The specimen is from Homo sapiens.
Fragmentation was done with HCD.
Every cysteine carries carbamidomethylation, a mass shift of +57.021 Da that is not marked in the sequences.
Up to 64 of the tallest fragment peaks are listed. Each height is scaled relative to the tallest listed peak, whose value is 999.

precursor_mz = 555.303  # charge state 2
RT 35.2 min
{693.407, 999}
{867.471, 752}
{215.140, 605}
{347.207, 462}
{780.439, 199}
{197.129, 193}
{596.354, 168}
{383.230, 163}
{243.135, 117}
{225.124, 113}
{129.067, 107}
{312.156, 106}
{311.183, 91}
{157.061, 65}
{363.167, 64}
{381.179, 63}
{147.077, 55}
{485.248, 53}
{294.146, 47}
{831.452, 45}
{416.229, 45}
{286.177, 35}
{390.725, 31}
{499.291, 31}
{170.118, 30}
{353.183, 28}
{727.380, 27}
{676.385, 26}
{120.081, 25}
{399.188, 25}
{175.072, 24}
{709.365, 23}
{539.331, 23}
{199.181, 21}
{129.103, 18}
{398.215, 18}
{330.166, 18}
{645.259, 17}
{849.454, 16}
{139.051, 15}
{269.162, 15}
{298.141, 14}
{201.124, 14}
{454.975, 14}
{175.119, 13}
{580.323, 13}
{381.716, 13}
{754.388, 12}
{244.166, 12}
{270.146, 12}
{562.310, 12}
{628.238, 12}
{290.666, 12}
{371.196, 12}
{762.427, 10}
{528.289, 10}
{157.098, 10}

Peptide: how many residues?
Number of residues: 11.

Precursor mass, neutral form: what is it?
1108.591 Da; that is (m/z − 1.00728) times 2.

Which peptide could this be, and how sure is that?
EISSPGRPPGL
ID confidence: 99%

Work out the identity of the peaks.
int SS-CO = 147.077 | int SS-H2O = 157.061 | int SS = 175.072 | int IS = 201.124 | a2 = 215.140 | b2-H2O = 225.124 | b2 = 243.135 | y3 = 286.177 | int PGR = 311.183 | b3-H2O = 312.156 | b3 = 330.166 | y7 2+ = 347.207 | y8-H2O 2+ = 381.716 | y4 = 383.230 | y8 2+ = 390.725 | int SPGR = 398.215 | b4-H2O = 399.188 | y5 = 539.331 | int PGRPPG = 562.310 | y6 = 596.354 | y7-NH3 = 676.385 | y7 = 693.407 | b7-H2O = 709.365 | b7 = 727.380 | y8-H2O = 762.427 | y8 = 780.439 | y9-H2O = 849.454 | y9 = 867.471

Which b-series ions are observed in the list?
b2, b3 and b7.

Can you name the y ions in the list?
y3, y4, y5, y6, y7, y8 and y9.

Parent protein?
NHS-like protein 2 (NHSL2, Q5HYW2), residues 698 to 708.

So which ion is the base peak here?
For m/z 693.407, the assignment is y7: the last 7 residues (PGRPPGL), charge 1+.